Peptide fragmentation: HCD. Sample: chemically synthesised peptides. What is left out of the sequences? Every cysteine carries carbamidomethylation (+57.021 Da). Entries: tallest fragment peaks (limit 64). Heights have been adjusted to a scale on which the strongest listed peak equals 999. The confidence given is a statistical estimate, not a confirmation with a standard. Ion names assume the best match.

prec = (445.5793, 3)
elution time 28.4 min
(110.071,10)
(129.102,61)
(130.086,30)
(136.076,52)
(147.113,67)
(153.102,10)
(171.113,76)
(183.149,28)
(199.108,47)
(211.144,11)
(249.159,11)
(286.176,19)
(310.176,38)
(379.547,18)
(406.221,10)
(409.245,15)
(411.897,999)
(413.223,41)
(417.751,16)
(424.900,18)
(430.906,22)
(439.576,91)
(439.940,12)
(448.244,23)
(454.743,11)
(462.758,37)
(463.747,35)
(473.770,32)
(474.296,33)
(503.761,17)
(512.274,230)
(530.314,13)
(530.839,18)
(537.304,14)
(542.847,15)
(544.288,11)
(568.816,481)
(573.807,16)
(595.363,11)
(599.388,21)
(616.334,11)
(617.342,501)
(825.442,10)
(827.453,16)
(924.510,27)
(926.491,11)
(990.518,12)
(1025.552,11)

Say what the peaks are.
147.113 -> y1 +K, 310.176 -> y2 +Y, 409.245 -> y3 +V, 537.304 -> y4 +Q, 448.244 -> y7 2+ +RAM, 512.274 -> y8 2+ +Q, 568.816 -> y9 2+ +I, 379.547 -> y9 3+, 617.342 -> y10 2+ +P, 411.897 -> y10 3+, 199.108 -> b2 +TP, 926.491 -> b8, 463.747 -> b8 2+, 1025.552 -> b9 +V, 129.102 -> y1-H2O, 130.086 -> y1-NH3, 503.761 -> y8-NH3 2+, 454.743 -> b8-H2O 2+, 171.113 -> a2, 439.576 -> p-H2O 3+, 183.149 -> internal PI-CO, 211.144 -> internal PI, 136.076 -> imm(Y)

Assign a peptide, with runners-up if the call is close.
TPIQRAMQVYK
Match confidence: 0.99